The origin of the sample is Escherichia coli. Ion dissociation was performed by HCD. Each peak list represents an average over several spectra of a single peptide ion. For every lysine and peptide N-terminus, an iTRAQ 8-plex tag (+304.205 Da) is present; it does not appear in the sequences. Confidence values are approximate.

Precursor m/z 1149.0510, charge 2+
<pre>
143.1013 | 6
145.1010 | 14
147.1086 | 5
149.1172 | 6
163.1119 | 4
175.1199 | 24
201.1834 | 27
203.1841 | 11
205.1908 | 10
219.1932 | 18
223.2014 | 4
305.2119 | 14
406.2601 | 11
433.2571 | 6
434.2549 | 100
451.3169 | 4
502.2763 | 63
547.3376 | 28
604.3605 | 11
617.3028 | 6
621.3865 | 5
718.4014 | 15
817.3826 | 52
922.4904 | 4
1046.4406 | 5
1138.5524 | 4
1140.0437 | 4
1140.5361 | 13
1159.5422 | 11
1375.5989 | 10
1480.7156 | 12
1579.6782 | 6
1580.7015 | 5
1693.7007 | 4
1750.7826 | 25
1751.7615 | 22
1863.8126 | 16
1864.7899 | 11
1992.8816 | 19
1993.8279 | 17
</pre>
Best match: EIGNGFSELNDAEDQAQR 99%
Modifications: only the fixed ones | Theoretical neutral mass: 2296.0874 Da | Share of listed intensity explained: 75% | Cleavages seen: 11 of 17 | Taxon: Escherichia coli
Peaks accounted for: 175.1199 y1, 305.2119 intact tag, 406.2601 a1, 434.2549 b1, 502.2763 y4, 547.3376 b2, 604.3605 b3, 617.3028 y5, 718.4014 b4, 817.3826 y7, 922.4904 b6, 1046.4406 y9, 1138.5524 b8, 1140.0437 prec-H2O^2, 1140.5361 prec-NH3^2, 1159.5422 y10, 1375.5989 y12, 1480.7156 b11, 1579.6782 y14, 1580.7015 y14+i, 1693.7007 y15, 1750.7826 y16, 1751.7615 y16+i, 1863.8126 y17, 1864.7899 y17+i